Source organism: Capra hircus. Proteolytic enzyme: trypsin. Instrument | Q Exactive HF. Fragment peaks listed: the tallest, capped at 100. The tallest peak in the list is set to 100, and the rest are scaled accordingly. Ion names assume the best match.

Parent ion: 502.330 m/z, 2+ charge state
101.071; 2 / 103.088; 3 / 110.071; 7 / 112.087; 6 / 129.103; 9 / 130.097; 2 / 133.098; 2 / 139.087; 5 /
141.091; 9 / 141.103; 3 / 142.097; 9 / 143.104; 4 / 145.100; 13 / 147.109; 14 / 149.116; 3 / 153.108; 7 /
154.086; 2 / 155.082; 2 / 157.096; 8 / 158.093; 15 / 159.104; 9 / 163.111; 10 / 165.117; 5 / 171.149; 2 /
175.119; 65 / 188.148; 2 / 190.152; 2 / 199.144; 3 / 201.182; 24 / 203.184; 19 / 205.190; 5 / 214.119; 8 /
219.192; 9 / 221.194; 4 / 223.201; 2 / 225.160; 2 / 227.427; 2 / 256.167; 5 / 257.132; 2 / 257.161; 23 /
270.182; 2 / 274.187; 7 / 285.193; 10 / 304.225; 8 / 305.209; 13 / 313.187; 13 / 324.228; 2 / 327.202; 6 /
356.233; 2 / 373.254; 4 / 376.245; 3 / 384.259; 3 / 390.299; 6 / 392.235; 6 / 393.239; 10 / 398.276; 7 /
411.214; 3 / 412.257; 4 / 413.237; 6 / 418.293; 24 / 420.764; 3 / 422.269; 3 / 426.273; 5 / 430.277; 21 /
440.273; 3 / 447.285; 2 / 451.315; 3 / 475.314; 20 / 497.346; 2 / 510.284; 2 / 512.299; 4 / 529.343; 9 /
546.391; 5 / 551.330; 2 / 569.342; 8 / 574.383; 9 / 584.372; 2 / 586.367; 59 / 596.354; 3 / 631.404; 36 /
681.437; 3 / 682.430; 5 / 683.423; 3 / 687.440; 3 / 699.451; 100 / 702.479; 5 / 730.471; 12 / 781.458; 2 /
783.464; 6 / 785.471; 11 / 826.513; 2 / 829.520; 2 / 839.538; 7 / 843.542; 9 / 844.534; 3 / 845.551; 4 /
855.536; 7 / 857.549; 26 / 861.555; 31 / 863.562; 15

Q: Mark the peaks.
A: imm R-NH3 112.087; y1-NH3 158.093; y1 175.119; internal-GVG 214.119; internal-VGV 256.167; y2-NH3 257.161; y2 274.187; tag ion 305.209; internal-GVGV 313.187; y3-NH3 356.233; y3 373.254; a1 390.299; b1 418.293; y4 430.277; b2 475.314; y5 529.343; a3 546.391; y6-NH3 569.342; b3 574.383; y6 586.367; b4 631.404; a5 702.479; b5 730.471

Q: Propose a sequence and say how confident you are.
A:
  [iTRAQ8plex]-IGVGVVR: very high, 99%

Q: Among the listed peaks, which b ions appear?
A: b1, b2, b3, b4 and b5.

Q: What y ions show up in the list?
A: y1, y2, y3, y4, y5 and y6.

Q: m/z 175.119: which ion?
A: The m/z 175.119 peak is y1, meaning the last residue (R), charge 1+.

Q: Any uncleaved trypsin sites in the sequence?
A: Count: 0.